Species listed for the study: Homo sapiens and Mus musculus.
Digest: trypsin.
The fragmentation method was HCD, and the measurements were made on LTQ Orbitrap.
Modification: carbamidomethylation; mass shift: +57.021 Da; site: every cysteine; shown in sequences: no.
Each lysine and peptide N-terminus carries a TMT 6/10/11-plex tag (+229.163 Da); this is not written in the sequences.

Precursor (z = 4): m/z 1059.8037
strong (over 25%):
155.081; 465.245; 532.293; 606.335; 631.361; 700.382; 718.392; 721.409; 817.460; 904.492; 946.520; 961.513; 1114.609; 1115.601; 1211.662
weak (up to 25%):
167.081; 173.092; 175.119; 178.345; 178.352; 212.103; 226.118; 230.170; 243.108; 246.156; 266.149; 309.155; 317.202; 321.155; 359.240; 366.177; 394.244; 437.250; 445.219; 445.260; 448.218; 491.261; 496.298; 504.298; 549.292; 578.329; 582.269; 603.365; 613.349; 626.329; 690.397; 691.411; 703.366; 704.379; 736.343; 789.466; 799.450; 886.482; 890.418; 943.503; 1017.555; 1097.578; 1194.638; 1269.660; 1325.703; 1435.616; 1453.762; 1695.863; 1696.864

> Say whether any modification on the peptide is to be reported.
The answer is no.

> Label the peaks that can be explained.
y1+ +R: 175.119
y2+ +A: 246.156
y3+ +L: 359.240
y4+ +H: 496.298
y6+ +PQ: 721.409
y8+ +PQ: 946.520
y9+ +A: 1017.555
y10+ +P: 1114.609
y11+ +P: 1211.662
y11++: 606.335
y12+ +N: 1325.703
y13+ +Q: 1453.762
y15+ +NQ: 1695.863
b1+ +S: 317.202
b2+ +Q: 445.260
b3+ +S: 532.293
b4+ +V: 631.361
b5+ +S: 718.392
b6+ +V: 817.460
b7+ +S: 904.492
b8+ +G: 961.513
b12+: 1269.660
y6-NH3+: 704.379
y10-NH3++: 549.292
b4-H2O+: 613.349
b5-H2O+: 700.382
b6-H2O+: 799.450
b7-H2O+: 886.482
b8-H2O+: 943.503
b10-H2O+: 1097.578
b11-H2O+: 1194.638
a3+: 504.298
a4+: 603.365
a5+: 690.397
a6+: 789.466
int GP: 155.081
int PN: 212.103
int PQ: 226.118
int NQ: 243.108
int PPA: 266.149
int NPP: 309.155
int PGPN: 366.177
int PGPNV: 465.245
int PPAPQ: 491.261
int PGPNVL: 578.329
int PGPGLC: 582.269
whole tag: 230.170
y15+ isotope: 1696.864

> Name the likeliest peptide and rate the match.
SQSVSVSGPGPGPGPGLCPGPNVLLNQQNPPAPQPQHLAR
Est. probability: 99%

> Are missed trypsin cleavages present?
Count: 0.

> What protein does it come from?
Cleavage stimulation factor subunit 2 tau variant (CSTF2T, Q9H0L4, Homo sapiens), residues 205 to 244.